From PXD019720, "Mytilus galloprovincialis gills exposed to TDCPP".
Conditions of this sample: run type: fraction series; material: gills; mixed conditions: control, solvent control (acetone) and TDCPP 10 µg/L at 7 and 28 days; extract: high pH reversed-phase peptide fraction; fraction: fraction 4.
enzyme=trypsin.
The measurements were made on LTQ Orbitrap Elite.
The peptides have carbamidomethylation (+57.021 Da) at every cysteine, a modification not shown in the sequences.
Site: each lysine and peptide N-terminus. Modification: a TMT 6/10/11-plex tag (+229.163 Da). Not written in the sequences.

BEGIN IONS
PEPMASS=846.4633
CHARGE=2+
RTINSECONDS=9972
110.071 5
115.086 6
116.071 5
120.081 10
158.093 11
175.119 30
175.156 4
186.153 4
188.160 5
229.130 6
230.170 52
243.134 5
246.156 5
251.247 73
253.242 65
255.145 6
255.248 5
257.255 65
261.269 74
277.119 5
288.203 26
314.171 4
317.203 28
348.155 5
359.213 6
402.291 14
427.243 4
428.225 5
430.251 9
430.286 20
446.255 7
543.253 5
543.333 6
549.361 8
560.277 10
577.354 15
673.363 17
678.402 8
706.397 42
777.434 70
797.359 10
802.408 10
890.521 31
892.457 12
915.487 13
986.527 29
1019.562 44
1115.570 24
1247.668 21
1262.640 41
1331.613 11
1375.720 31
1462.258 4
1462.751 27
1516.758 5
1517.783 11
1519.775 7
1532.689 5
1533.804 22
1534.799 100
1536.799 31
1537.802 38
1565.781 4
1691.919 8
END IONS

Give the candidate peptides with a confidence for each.
SLFEAIEIDQAAR (confident)

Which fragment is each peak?
immonium F	120.081
y_1-NH3	158.093
y_1	175.119
y_2-NH3	229.130
tag ion	230.170
int. IE	243.134
y_2	246.156
int. FE	277.119
int. EAI	314.171
b_1	317.203
int. FEA	348.155
a_2	402.291
y_4-H2O	427.243
y_4-NH3	428.225
b_2	430.286
y_5-NH3	543.253
a_3	549.361
y_5	560.277
b_3	577.354
y_6	673.363
a_4	678.402
b_4	706.397
b_5	777.434
y_7	802.408
b_6	890.521
y_8	915.487
y_9	986.527
b_7	1019.562
y_10	1115.570
b_9	1247.668
y_11	1262.640
b_10	1375.720
precursor	1691.919

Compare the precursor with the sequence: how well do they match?
The calculated m/z equals 846.4619; accordingly, the error equals +1.6 ppm.

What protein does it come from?
4-hydroxyphenylpyruvate dioxygenase (MGAL_10B086676, A0A8B6BF89), residues 282 to 294.

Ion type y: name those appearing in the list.
y1, y2, y5, y6, y7, y8, y9, y10 and y11.